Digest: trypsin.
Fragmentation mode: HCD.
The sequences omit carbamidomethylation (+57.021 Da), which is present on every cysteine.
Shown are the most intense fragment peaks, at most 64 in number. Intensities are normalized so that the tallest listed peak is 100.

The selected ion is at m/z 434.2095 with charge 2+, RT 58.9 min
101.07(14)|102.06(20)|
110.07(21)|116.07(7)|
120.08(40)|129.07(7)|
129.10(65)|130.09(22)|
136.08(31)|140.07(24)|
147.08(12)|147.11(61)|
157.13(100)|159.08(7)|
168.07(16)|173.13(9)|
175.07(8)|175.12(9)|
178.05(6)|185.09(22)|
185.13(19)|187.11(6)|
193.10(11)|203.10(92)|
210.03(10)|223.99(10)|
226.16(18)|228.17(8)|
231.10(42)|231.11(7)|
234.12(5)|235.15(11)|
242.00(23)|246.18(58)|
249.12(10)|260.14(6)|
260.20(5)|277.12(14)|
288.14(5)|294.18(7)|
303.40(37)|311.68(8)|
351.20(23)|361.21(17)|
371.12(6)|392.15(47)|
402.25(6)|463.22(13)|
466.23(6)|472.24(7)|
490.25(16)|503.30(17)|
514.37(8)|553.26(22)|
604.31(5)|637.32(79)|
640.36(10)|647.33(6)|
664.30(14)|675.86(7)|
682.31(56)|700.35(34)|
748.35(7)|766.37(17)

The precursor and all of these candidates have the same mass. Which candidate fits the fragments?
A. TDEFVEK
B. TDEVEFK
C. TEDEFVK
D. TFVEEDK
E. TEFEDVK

E, namely TEFEDVK.

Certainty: 99%
Labelled peaks: 102.06 Imm-E, 120.08 Imm-F, 129.10 y1-H2O+, 130.09 y1-NH3+, 147.11 y1+, 203.10 a2+, 228.17 y2-H2O+, 231.10 b2+, 246.18 y2+, 361.21 y3+, 392.15 FED internal, 472.24 y4-H2O+, 490.25 y4+, 637.32 y5+, 748.35 y6-H2O+, 766.37 y6+